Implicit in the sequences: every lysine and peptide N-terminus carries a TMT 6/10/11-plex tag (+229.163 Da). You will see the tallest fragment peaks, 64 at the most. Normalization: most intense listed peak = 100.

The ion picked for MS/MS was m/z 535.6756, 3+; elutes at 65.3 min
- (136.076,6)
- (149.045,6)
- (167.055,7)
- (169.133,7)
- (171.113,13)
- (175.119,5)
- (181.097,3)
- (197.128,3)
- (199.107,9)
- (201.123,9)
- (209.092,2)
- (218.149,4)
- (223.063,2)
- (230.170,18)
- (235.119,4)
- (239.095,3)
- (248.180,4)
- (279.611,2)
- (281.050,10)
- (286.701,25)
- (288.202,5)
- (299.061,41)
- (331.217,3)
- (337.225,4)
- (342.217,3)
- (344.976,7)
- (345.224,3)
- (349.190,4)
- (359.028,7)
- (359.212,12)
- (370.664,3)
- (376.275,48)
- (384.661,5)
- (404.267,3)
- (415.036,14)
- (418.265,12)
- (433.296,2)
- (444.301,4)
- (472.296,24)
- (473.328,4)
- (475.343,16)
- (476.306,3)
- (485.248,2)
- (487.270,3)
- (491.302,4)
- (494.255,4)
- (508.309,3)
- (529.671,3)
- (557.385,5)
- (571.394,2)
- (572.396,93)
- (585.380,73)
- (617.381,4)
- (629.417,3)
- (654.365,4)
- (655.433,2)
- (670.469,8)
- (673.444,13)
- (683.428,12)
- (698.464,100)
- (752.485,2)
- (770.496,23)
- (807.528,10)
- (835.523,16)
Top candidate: EILLHPTPVK
Confidence in the match: high
PTMs: only the fixed ones; Calculated mass: 1604.0067 Da; Mass error: -1.1 ppm; Bonds covered: 9 of 9; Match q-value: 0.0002; Source protein: tRNA (guanine(37)-N(1))-methyltransferase (CG32281, Q8IRE4); Species: Drosophila melanogaster; Neutral mass: 1604.005 Da; Order not fixed by the main ion series: none
Peak identities: internal PV-CO (169.13) | internal PT-CO (171.11) | internal PT-H2O (181.10) | internal PV (197.13) | internal PT (199.11) | tag ion (230.17) | internal HP (235.12) | y3(2+) (286.70) | a1 (331.22) | y4(2+) (337.23) | b1 (359.21) | y1 (376.28) | b5(2+) (418.27) | a2 (444.30) | b2 (472.30) | y2 (475.34) | b7-H2O(2+) (508.31) | p-H2O(3+) (529.67) | a3 (557.39) | y3 (572.40) | b3 (585.38) | y4-H2O (655.43) | a4 (670.47) | y4 (673.44) | b4 (698.46) | y5-H2O (752.49) | y5 (770.50) | a5 (807.53) | b5 (835.52)

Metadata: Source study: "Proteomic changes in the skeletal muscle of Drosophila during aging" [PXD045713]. The sample is from Drosophila melanogaster. Sample conditions: run type: fraction series; strain: w1118; material: thorax (skeletal muscle), male; mixed conditions: age 1 week and 8 weeks; fraction: 1. For digestion, trypsin was used. Spectra from Orbitrap Fusion, fragmentation method HCD.